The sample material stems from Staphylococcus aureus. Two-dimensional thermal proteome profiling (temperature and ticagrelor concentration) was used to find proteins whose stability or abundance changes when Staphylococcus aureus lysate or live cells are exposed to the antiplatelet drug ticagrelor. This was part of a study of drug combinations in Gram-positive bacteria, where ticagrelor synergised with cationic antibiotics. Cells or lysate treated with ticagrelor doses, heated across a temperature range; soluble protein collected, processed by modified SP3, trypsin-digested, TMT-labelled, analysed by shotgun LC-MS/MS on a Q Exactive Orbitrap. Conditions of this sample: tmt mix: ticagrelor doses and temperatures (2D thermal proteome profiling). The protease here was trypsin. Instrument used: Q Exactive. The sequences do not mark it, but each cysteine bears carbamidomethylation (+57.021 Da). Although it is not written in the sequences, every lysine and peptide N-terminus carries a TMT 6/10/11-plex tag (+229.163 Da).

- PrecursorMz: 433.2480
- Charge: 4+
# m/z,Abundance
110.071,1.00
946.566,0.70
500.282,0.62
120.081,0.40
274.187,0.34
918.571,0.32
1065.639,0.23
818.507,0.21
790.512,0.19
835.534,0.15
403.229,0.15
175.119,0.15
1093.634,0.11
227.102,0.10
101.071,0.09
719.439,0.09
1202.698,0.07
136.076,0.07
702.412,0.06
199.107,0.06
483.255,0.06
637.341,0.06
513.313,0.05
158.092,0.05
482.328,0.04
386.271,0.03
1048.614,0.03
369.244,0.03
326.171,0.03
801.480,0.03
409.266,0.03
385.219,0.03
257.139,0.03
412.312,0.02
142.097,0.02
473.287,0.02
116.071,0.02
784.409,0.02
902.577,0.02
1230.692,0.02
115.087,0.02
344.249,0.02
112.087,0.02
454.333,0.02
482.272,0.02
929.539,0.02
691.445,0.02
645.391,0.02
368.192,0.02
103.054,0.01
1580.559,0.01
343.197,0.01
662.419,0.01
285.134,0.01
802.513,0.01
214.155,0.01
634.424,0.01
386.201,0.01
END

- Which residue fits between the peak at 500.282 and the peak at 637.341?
  Observed difference: 137.059. Matching residue: histidine (H). Residue mass: 137.059.

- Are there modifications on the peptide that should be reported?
  No reportable modification.

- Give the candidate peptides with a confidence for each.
  RIYGVQFHPEVR
Estimated confidence: 99%

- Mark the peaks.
  imm Q at 101.071 | imm H at 110.071 | imm R-NH3 at 112.087 | imm F at 120.081 | imm Y at 136.076 | y1-NH3 at 158.092 | y1 at 175.119 | internal PE-CO at 199.107 | internal PE at 227.102 | internal FH-CO at 257.139 | y2 at 274.187 | internal FH at 285.134 | internal PEV at 326.171 | y3-H2O at 385.219 | y3-NH3 at 386.201 | b1 at 386.271 | y3 at 403.229 | y4-H2O at 482.272 | b2-NH3 at 482.328 | y4-NH3 at 483.255 | y4 at 500.282 | a3 at 634.424 | y5 at 637.341 | b3-NH3 at 645.391 | b3 at 662.419 | a4 at 691.445 | b4-NH3 at 702.412 | b4 at 719.439 | y6 at 784.409 | a5 at 790.512 | b5-NH3 at 801.480 | b5 at 818.507 | a6 at 918.571 | b6-NH3 at 929.539 | b6 at 946.566 | a7 at 1065.639 | b7 at 1093.634 | a8 at 1202.698 | b8 at 1230.692

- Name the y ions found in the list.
  y1, y2, y3, y4, y5 and y6.

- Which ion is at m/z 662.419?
  The signal at m/z 662.419 is annotated b3: the first 3 residues (RIY), charge 1+.

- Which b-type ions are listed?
  b1, b3, b4, b5, b6, b7 and b8.